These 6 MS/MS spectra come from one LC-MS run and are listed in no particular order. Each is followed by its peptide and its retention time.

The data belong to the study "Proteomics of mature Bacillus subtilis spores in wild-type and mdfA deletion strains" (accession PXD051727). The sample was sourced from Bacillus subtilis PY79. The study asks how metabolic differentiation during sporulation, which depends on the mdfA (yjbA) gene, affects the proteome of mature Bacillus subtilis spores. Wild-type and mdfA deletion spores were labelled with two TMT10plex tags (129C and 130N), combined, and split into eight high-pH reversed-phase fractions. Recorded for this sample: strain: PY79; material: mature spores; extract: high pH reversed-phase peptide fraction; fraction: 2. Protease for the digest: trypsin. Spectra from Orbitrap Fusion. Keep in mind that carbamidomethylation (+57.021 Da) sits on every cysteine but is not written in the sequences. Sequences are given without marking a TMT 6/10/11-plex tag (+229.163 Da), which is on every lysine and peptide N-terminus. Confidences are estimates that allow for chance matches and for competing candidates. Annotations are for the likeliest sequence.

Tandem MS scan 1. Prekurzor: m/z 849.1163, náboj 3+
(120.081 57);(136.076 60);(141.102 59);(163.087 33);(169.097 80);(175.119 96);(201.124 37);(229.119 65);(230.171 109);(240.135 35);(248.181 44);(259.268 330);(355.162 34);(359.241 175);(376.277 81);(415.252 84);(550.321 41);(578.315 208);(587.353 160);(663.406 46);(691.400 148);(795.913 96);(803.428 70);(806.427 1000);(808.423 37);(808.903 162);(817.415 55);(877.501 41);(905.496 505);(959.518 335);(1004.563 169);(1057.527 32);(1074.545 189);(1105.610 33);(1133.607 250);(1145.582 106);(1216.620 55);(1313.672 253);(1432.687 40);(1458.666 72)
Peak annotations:
136.08 immonium Y
141.10 internal PA-CO
169.10 internal PA
175.12 y1
201.12 internal VT
229.12 internal ID
230.17 cleaved tag
240.14 internal PAA
355.16 internal PAAD
359.24 y3
415.25 b2
550.32 a3
578.32 b3
587.35 y5
663.41 a4
691.40 b4
803.43 y7
806.43 b5
877.50 a6
905.50 b6
959.52 y9
1004.56 b7
1057.53 y10-NH3
1074.55 y10
1105.61 a8
1133.61 b8
1145.58 y11
1216.62 y12
1313.67 y13
Potential peptides:
#1 GQYIDVVEVPAADGVTDLDALR [almost certain, 99%]
Recorded at 89.5 min

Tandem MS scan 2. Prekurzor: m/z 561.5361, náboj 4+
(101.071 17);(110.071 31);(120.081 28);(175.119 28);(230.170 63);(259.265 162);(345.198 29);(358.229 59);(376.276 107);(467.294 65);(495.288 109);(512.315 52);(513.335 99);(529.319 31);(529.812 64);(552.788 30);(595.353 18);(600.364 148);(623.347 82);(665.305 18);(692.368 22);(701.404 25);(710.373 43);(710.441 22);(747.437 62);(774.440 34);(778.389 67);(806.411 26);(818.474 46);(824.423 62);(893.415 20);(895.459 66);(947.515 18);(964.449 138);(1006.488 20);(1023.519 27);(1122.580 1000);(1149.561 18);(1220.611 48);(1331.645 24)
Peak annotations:
101.07 immonium Q
110.07 immonium H
120.08 immonium F
230.17 cleaved tag
358.23 b1
376.28 y1
467.29 a2
495.29 b2
513.34 y2
595.35 a3
600.36 y3
623.35 b3
692.37 b4-H2O
710.37 b4
747.44 y4
806.41 b5-H2O
818.47 y5
824.42 b5
895.46 b6
947.52 y6
1006.49 b7-NH3
1023.52 b7
1149.56 b9-H2O
1220.61 y9
1331.65 y10-NH3
Potential peptides:
#1 QHQSNAQGSEEAFSHK [almost certain, 99%]
Likely also present: DLAATCSR, 2+, precursor 561.79. Ions: y1 175.12, b3 529.32, y6 665.31, b5 701.40, y7 778.39
Recorded at 20.5 min

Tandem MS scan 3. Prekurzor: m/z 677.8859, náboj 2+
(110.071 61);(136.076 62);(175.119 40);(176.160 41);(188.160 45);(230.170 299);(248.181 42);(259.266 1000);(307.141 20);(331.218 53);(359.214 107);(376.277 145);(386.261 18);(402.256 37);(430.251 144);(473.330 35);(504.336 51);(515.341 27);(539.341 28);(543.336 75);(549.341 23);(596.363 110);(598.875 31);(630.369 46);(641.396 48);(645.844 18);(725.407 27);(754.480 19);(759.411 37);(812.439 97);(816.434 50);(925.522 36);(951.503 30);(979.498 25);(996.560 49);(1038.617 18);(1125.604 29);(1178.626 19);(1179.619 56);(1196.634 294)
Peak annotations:
136.08 immonium Y
230.17 cleaved tag
331.22 a1
359.21 b1
376.28 y1
402.26 a2
430.25 b2
515.34 a3
539.34 y2
543.34 b3
596.36 y3
630.37 b4
725.41 y4
759.41 b5
812.44 y5
816.43 b6
925.52 y6
951.50 a7
979.50 b7
996.56 y7
Potential peptides:
#1 EAISEGYK [almost certain, 99%]
Recorded at 37.3 min

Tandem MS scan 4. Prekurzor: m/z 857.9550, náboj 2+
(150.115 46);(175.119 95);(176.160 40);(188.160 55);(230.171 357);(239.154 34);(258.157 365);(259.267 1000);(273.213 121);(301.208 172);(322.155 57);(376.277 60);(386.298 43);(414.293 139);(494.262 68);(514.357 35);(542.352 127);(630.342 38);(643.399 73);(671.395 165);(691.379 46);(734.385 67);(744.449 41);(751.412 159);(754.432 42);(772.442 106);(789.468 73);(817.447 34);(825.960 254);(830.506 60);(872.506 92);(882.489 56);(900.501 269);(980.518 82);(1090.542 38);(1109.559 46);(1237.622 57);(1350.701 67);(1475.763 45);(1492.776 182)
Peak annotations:
175.12 y1
230.17 cleaved tag
258.16 y2-CH4SO
273.21 a1
301.21 b1
322.16 y2
386.30 a2
414.29 b2
494.26 internal PPLAD
514.36 a3
542.35 b3
643.40 a4
671.40 b4
744.45 a5
751.41 y7-CH4SO
754.43 b5-H2O
772.44 b5
825.96 parent-CH4SO 2+
872.51 a6
882.49 b6-H2O
900.50 b6
980.52 y9-CH4SO
1109.56 y10-CH4SO
1237.62 y11-CH4SO
1350.70 y12-CH4SO
Potential peptides:
#1 ALQETQPPLADM[Oxidation]R [almost certain, 99%]
Recorded at 42.5 min

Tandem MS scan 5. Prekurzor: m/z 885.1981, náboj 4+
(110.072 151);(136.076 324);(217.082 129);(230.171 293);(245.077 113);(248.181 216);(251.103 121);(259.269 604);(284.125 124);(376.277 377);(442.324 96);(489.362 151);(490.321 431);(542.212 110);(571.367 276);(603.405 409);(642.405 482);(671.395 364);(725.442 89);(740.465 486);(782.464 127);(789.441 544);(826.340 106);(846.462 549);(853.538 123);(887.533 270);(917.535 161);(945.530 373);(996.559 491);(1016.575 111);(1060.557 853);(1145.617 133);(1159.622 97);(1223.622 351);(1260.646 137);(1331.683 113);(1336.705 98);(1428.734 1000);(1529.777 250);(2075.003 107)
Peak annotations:
110.07 immonium H
136.08 immonium Y
217.08 internal ES
230.17 cleaved tag
245.08 internal DE
284.13 internal PAD
376.28 y1
442.32 b2
490.32 y2
542.21 internal PADEE
571.37 b3
603.41 y3
642.41 b4
725.44 b5-CH4SO
740.47 y4
782.46 b6-CH4SO
789.44 b5
846.46 b6
887.53 y5
917.54 a7
945.53 b7
996.56 b8-CH4SO
1016.58 y6
1060.56 b8
1145.62 y7
1159.62 b9-CH4SO
1223.62 b9
1260.65 y8
1331.68 y9
1336.71 b10
1428.73 y10
1529.78 y11
Potential peptides:
#1 VLEAM[Oxidation]GVDYIDESEVLTPADEEFHLNK [almost certain, 99%]
Recorded at 93.0 min

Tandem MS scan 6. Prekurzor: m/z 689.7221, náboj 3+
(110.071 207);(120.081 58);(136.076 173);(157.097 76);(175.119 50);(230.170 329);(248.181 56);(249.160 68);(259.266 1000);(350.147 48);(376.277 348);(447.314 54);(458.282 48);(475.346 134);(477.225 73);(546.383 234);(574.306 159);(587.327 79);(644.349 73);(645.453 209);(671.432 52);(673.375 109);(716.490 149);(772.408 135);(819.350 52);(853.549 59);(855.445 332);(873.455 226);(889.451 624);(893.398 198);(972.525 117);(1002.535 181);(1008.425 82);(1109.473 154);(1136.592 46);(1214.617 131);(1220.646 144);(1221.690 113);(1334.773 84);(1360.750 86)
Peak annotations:
110.07 immonium H
230.17 cleaved tag
350.15 internal PDH
376.28 y1
475.35 y2
546.38 y3
574.31 b3
645.45 y4
673.38 b4
716.49 y5
853.55 y6
889.45 b6
1002.54 b7
1214.62 b9
Potential peptides:
#1 NTEVTDIPDHAVAVK [almost certain, 99%]
Recorded at 51.5 min